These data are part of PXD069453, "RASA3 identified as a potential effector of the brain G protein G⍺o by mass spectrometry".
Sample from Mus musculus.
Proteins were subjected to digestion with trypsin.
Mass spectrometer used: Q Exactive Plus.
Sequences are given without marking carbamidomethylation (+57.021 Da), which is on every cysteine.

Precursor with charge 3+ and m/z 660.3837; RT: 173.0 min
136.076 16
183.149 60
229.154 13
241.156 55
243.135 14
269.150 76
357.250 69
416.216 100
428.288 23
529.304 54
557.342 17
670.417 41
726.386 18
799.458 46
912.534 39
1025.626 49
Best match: [Delta:H(2)C(2)]-EIFLSQPILLELEAPLK, 90%
Modified residues: an acetaldehyde adduct on the N-terminus | Precursor error: -4.9 ppm | Matched intensity: 79% | Bond coverage: 8 of 16 | Measured neutral mass: 1978.129 Da | Stretches of unproven order: E1-I2, S5-I8, L12-E13, P15-K17
Peak annotations:
136.076 16 ?
183.149 60 ?
229.154 13 ?
241.156 55 a2
243.135 14 internal-LE
269.150 76 b2
357.250 69 y3
416.216 100 b3
428.288 23 y4
529.304 54 b4
557.342 17 ?
670.417 41 y6
726.386 18 b6-H2O
799.458 46 y7
912.534 39 ?
1025.626 49 y9